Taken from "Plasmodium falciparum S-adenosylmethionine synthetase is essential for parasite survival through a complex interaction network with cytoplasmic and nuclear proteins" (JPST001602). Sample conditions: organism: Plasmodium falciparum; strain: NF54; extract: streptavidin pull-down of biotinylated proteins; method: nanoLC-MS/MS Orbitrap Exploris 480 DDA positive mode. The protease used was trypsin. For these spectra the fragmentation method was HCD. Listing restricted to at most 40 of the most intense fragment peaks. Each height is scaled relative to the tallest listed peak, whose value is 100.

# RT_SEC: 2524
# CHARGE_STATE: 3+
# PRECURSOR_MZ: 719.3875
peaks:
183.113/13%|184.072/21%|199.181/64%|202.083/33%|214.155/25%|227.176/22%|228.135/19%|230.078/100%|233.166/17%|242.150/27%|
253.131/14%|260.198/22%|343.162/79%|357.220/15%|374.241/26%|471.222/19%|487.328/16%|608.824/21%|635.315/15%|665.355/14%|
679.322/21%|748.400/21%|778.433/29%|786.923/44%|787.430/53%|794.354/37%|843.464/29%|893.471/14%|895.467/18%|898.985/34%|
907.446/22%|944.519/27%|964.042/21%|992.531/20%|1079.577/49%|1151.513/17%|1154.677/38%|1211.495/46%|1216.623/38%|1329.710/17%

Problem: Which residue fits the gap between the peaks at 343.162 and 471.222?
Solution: A residue mass of 128.059, that of glutamine (Q), matches the observed gap of 128.060.

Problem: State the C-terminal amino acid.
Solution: That is lysine (K).

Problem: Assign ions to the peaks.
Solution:
- 260.198: y2
- 374.241: y3
- 487.328: y4
- 778.433: y6
- 893.471: y7
- 992.531: y8
- 1079.577: y9
- 1216.623: y10
- 608.824: y10++
- 1329.710: y11
- 665.355: y11++
- 786.923: y14++
- 843.464: y15++
- 964.042: y17++
- 230.078: b2
- 343.162: b3
- 471.222: b4
- 357.220: y3-NH3
- 898.985: y16-NH3++
- 202.083: a2
- 214.155: internal-LQ-CO
- 228.135: internal-LN
- 242.150: internal-LQ
- 787.430: y14++ M+1

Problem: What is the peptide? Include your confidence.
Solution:
#1 NDLQISGVLHSVDQYLNIK | confident, 99%
Probable second peptide in the scan: EHSPAIIFIDEIDSLC(+57.02)GSR/3 at m/z 720.36, with b6 635.315, y6 679.322, b7 748.400, y7 794.354, b8 895.467